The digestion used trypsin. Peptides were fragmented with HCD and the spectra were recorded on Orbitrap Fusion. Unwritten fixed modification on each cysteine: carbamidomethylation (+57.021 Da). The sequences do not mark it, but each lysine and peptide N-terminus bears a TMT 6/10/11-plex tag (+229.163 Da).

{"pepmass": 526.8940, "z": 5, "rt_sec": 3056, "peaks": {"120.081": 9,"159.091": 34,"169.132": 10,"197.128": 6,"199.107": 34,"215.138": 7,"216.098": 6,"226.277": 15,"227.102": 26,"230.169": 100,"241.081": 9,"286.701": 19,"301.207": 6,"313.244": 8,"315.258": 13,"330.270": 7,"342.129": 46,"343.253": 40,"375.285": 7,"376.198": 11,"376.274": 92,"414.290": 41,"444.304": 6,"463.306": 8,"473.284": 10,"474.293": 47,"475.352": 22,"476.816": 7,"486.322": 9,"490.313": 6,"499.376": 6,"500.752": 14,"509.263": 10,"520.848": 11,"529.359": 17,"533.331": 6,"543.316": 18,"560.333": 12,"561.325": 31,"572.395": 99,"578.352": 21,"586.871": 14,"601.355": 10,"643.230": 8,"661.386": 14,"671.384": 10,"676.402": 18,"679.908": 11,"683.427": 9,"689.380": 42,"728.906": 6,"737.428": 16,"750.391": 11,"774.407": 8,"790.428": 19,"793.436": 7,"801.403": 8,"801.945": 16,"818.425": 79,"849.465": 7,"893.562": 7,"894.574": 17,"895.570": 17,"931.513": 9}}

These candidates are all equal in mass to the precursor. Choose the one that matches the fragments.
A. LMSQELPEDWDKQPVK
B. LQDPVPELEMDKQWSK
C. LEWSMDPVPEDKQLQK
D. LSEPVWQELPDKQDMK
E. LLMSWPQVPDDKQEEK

Candidate A. Number of matched b and y ions: 14 for A, 3 for B, 2 for C, 3 for D and 3 for E.

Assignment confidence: very strong
Assigned peaks: 159.09 [W immonium], 169.13 [PV-28 internal], 197.13 [PV internal], 199.11 [PE-28 internal], 216.10 [SQ internal], 227.10 [PE internal], 230.17 [cleaved tag], 286.70 [y3^2+], 315.26 [a1], 342.13 [PED internal], 343.25 [b1], 376.27 [y1], 474.29 [b2], 486.32 [KQ internal], 520.85 [y5-17^2+], 529.36 [y5^2+], 533.33 [a3], 543.32 [b3-18], 561.33 [b3], 572.40 [y3], 586.87 [y6^2+], 643.23 [PEDWD internal], 661.39 [a4], 679.91 [y7^2+], 683.43 [y4-17], 689.38 [b4], 728.91 [y8-17^2+], 737.43 [y8^2+], 790.43 [a5], 793.44 [y9-17^2+], 801.40 [b5-17], 801.95 [y9^2+], 818.43 [b5], 931.51 [b6]